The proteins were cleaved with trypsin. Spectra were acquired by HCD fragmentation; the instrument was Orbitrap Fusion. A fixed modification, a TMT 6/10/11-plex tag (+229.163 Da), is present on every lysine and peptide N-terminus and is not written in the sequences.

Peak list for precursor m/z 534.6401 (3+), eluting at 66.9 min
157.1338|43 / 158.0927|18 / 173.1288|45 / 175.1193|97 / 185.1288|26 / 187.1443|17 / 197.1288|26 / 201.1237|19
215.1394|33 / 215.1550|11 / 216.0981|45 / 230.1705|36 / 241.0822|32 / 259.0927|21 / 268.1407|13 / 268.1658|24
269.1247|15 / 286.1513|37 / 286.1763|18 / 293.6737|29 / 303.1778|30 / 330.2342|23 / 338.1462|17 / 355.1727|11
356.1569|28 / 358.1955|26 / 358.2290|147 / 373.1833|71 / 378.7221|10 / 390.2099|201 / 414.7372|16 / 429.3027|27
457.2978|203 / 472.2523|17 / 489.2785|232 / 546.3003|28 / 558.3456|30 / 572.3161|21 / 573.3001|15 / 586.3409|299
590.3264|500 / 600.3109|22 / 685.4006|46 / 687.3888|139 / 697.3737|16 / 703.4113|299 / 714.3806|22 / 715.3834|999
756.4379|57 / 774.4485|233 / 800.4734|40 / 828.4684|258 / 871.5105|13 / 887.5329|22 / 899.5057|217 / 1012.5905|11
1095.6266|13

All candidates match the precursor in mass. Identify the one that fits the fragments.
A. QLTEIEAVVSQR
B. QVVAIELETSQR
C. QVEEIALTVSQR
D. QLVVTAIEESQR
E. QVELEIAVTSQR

Answer: C (QVEEIALTVSQR).

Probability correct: 0.99
Ion assignments: 157.1338 -> internal IA-CO; 158.0927 -> y1-NH3; 173.1288 -> internal TV-CO; 175.1193 -> y1; 185.1288 -> internal IA; 187.1443 -> internal LT-CO; 197.1288 -> internal LT-H2O; 201.1237 -> internal TV; 215.1394 -> internal LT; 216.0981 -> internal SQ; 230.1705 -> intact tag; 241.0822 -> internal EE-H2O; 259.0927 -> internal EE; 268.1658 -> internal ALT-H2O; 286.1513 -> y2-NH3; 286.1763 -> internal ALT; 303.1778 -> y2; 330.2342 -> a1; 358.2290 -> b1; 373.1833 -> y3-NH3; 378.7221 -> y7-H2O 2+; 390.2099 -> y3; 429.3027 -> a2; 457.2978 -> b2; 472.2523 -> y4-NH3; 489.2785 -> y4; 558.3456 -> a3; 572.3161 -> y5-H2O; 573.3001 -> y5-NH3; 586.3409 -> b3; 590.3264 -> y5; 685.4006 -> y6-H2O; 687.3888 -> a4; 697.3737 -> b4-H2O; 703.4113 -> y6; 715.3834 -> b4; 756.4379 -> y7-H2O; 774.4485 -> y7; 800.4734 -> a5; 828.4684 -> b5; 871.5105 -> a6; 887.5329 -> y8; 899.5057 -> b6; 1012.5905 -> b7; 1095.6266 -> b8-H2O